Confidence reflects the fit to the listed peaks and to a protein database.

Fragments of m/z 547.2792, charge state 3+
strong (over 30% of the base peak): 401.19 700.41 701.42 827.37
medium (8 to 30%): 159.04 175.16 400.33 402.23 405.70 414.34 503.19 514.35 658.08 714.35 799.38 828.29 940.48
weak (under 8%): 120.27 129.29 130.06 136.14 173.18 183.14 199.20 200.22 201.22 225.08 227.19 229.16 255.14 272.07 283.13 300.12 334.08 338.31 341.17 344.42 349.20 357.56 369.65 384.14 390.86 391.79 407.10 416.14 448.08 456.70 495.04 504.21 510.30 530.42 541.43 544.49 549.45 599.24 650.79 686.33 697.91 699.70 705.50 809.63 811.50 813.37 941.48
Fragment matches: 175.16 y1, 401.19 y3, 514.35 y4, 700.41 y5, 416.14 b3, 503.19 b4, 714.35 b6, 827.37 b7, 414.34 b7²⁺, 940.48 b8, 799.38 a7, 136.14 imm Y, 159.04 imm W, 402.23 y3 13C, 504.21 b4 13C, 701.42 y5 13C, 828.29 b7 13C, 941.48 b8 13C
Possible peptides:
1) DYHSPNLIWLPER, 99%
Precursor mass error: +0.2 ppm | Matched intensity: 63% | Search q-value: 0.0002 | Neutral mass: 1638.816 Da

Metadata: Source species: Methylorubrum extorquens PA1. The sample: strain: PA1; material: bacterial cells; setting: in planta (Arabidopsis thaliana phyllosphere). Proteolytic enzyme: trypsin. The instrument was Orbitrap Fusion, and the fragmentation method was HCD. Expect fragment mass errors of up to 0.5 m/z.